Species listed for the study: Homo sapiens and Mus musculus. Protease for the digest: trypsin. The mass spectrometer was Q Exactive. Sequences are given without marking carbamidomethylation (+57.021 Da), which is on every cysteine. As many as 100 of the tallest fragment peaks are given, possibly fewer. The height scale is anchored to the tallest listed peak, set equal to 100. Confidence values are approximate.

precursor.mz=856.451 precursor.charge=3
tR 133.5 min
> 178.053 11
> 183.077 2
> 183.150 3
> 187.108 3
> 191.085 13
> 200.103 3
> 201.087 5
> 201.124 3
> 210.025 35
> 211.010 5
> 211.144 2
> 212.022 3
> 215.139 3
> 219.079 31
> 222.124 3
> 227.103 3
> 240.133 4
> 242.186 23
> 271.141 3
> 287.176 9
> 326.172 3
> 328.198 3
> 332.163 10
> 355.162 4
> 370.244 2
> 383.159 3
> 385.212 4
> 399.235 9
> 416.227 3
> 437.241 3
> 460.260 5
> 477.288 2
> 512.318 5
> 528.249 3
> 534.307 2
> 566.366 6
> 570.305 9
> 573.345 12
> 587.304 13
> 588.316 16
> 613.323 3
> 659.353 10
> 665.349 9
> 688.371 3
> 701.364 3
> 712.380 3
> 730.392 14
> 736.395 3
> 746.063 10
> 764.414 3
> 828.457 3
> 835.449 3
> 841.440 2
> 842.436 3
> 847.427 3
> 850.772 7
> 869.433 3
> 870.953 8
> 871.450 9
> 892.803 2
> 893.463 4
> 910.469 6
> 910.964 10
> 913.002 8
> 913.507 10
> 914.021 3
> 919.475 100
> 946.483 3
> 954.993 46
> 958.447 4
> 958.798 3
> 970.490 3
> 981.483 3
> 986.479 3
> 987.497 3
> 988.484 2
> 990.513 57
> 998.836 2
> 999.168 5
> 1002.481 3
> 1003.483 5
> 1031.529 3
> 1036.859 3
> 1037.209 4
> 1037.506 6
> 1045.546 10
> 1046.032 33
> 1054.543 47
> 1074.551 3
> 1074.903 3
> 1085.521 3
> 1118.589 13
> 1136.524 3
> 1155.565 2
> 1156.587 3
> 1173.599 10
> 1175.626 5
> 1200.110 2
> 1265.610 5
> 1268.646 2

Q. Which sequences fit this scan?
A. SMLKQAAPPIELDAVWEDIRER
Confidence: confident

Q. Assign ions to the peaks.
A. y15 2+ (919.475); y17 2+ (990.513); b19 2+ (1054.543); y16 2+ (954.993); b19-NH3 2+ (1046.032); b2 (219.079); internal LK (242.186); b5 (588.316); b7 (730.392); y9 2+ (587.304); y19 2+ (1118.589); a2 (191.085); y4 (573.345); b3 (332.163); y19 3+ (746.063); y15-NH3 2+ (910.964); b6 (659.353); y9 (1173.599); b5-H2O (570.305); internal PPIELD (665.349); internal IRE (399.235); y4 2+ (287.176); y14 2+ 13C (871.450); y14 2+ (870.953); precursor-NH3 3+ (850.772); y15-H2O 2+ (910.469); b4 (460.260); internal AAP (240.133); internal PI-CO (183.150); internal QA (200.103); internal QAA (271.141); internal KQA (328.198); y16-NH3 2+ (946.483); y11 2+ (701.364); b7-H2O (712.380); internal PPIE (437.241); y5 (688.371); internal PI (211.144); internal LKQ (370.244)